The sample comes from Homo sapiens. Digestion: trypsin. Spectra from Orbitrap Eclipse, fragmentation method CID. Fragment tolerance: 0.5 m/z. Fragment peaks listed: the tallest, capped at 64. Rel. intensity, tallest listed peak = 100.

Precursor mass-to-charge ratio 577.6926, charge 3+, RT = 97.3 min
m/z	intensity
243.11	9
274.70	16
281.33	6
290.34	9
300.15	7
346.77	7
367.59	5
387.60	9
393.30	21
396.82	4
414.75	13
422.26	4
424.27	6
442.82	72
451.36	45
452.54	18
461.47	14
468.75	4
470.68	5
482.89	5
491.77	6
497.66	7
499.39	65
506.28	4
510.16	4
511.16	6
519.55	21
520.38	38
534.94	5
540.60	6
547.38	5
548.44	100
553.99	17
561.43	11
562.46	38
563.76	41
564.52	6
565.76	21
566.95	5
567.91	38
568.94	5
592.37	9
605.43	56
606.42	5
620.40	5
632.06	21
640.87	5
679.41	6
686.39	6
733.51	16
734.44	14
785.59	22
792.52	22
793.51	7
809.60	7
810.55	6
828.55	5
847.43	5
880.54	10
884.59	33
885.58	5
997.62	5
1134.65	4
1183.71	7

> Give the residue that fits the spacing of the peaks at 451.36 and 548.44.
The two peaks differ by 97.08; this matches proline (P), residue mass 97.05.

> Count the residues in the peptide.
It has 11 residues.

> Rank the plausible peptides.
[TMTpro]-PGLNVVLEGPK[TMTpro]
Estimated confidence: 99%

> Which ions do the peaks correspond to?
274.70,y2++
393.30,b5++
424.27,y5++
442.82,b6++
451.36,y1
452.54,y1 isotope
499.39,b7++
548.44,y2
563.76,b8++
592.37,b9++
605.43,y3
606.42,y3 isotope
632.06,b10-H2O++
640.87,b10++
686.39,b4
734.44,y4
785.59,b5
847.43,y5
884.59,b6
885.58,b6 isotope
997.62,b7
1183.71,b9

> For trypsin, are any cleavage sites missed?
None.

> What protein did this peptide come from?
Probable rRNA-processing protein EBP2 (EBNA1BP2, Q99848), residues 34 to 44.